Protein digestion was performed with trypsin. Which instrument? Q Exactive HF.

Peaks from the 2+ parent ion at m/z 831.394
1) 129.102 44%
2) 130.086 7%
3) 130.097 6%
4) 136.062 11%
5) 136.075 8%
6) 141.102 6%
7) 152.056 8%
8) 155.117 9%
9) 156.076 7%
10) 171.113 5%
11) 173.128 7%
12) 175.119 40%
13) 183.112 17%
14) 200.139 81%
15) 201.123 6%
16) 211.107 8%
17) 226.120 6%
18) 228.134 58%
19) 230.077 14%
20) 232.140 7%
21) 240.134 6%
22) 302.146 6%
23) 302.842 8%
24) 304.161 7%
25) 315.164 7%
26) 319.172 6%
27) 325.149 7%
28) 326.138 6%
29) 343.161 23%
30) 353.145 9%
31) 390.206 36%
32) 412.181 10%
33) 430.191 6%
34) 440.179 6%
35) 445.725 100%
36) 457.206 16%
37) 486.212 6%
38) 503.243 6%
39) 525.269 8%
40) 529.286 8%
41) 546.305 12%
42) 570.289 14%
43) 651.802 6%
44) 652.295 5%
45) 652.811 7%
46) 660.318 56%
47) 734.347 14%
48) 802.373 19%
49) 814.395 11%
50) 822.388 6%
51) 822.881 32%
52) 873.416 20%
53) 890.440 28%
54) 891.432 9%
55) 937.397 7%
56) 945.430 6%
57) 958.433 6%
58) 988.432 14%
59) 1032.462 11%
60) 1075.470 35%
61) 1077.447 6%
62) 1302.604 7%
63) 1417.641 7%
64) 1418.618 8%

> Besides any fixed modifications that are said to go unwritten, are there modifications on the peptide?
None to report.

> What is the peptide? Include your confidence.
NLDNLSDAGSERASGR
Estimated probability: 99%

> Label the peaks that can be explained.
ion	m/z
y(1)	175.12
y(2)	232.14
y(3)	319.17
y(4)	390.21
y(5)	546.31
y(9)	890.44
y(9)++	445.73
y(10)++	503.24
y(13)++	660.32
b(2)	228.13
b(3)	343.16
b(4)	457.21
b(5)	570.29
y(3)-NH3	302.15
y(5)-NH3	529.29
y(8)-NH3	802.37
y(9)-NH3	873.42
y(11)-NH3	1075.47
y(13)-NH3	1302.60
y(13)-NH3++	651.80
y(14)-NH3	1417.64
b(2)-NH3	211.11
b(3)-H2O	325.15
b(3)-NH3	326.14
b(4)-NH3	440.18
a(2)	200.14
a(3)	315.16
parent-H2O++	822.39
parent-NH3++	822.88
int. LS-CO	173.13
int. LS-H2O	183.11
int. LS	201.12
int. DN	230.08
int. DNLS	430.19

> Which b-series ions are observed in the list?
b2, b3, b4 and b5.

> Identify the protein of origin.
Probable RNA-binding protein sce3 (ALT_3464, A0AAN4T9I1, Aspergillus lentulus), residues 193 to 208; the same sequence is also encoded elsewhere (other genes: 1).